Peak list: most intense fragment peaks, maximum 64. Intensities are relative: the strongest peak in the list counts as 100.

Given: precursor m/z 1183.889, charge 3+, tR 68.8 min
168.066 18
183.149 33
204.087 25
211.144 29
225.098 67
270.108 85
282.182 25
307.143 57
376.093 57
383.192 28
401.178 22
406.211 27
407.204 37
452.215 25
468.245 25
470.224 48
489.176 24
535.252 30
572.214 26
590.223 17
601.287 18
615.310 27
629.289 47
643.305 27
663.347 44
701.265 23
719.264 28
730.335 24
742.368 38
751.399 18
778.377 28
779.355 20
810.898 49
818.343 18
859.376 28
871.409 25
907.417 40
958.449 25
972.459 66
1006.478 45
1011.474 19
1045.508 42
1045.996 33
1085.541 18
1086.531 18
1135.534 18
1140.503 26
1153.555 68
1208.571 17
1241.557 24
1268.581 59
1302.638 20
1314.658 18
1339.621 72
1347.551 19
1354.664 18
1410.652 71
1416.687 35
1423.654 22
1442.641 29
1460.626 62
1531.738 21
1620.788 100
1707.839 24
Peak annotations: {"307.143": "y2+", "406.211": "y3+", "535.252": "y4+", "663.347": "y5+", "778.377": "y6+", "907.417": "y7+", "1006.478": "y8+", "1153.555": "y9+", "1268.581": "y10+", "1339.621": "y11+", "1410.652": "y12+", "1620.788": "y14+", "810.898": "y14++", "1707.839": "y15+", "1045.508": "y19++", "225.098": "b2+", "376.093": "b3+", "489.176": "b4+", "590.223": "b5+", "719.264": "b6+", "818.343": "b7+", "1347.551": "b11+", "1460.626": "b12+", "1135.534": "y9-H2O+", "572.214": "b5-H2O+", "183.149": "int. LP-CO", "211.144": "int. LP", "270.108": "int. PGD", "282.182": "int. PLA", "383.192": "int. LPGD", "401.178": "int. ERD", "468.245": "int. PLAAD", "470.224": "int. PGDLS", "615.310": "int. PLAADF"}
Candidate sequences: {"SHC[+47.9847]LTEVERDELPGDLSPLAADFVEDKEVC[+57.0215]K": 0.90}
Modifications: trioxidation on C3 and carbamidomethylation on C30

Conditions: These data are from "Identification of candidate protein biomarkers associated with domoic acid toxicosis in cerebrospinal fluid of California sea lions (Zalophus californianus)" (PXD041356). Sample organism: Zalophus californianus. Conditions of this sample: material: cerebrospinal fluid; setting: stranded animals in rehabilitation, collected post-mortem. Cleaved with trypsin. Spectrometer: Orbitrap Fusion Lumos.